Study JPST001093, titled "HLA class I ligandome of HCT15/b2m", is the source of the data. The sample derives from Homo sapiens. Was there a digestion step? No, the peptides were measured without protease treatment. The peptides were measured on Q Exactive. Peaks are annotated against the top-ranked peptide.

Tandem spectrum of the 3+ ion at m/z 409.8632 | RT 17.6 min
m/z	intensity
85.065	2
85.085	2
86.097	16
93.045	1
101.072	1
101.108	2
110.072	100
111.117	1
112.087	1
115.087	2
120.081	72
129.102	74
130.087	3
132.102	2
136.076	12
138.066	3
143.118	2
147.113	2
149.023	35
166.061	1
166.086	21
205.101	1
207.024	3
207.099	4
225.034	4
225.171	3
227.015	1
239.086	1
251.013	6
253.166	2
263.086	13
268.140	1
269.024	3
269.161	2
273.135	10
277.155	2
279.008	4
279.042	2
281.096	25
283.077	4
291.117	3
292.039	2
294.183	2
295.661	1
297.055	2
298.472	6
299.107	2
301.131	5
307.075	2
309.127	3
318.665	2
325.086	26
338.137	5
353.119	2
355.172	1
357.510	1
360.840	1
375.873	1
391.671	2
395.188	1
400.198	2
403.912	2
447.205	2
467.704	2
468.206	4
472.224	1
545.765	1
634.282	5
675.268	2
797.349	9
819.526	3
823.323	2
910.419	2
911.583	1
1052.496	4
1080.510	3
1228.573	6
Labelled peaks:
- 101.108: Imm-K
- 110.072: Imm-H
- 112.087: Imm-R-NH3
- 120.081: Imm-F
- 136.076: Imm-Y
- 166.086: y1
- 273.135: a2
- 277.155: y2-NH3
- 294.183: y2
- 301.131: b2
- 338.137: b5++
- 467.704: b7++
- 545.765: y8++
- 675.268: b5
- 910.419: y7-NH3
Best candidate: HYCRDMKKF (prob. 0.99)
Monoisotopic mass: 1226.5689 Da
Precursor error: -0.9 ppm
Intensity explained: 42%
Bond coverage: 5 of 8
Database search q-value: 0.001
From protein: Lysine-specific demethylase 2A (KDM2A, Q9Y2K7)
Order not shown by the fragments: C3-D5, M6-K7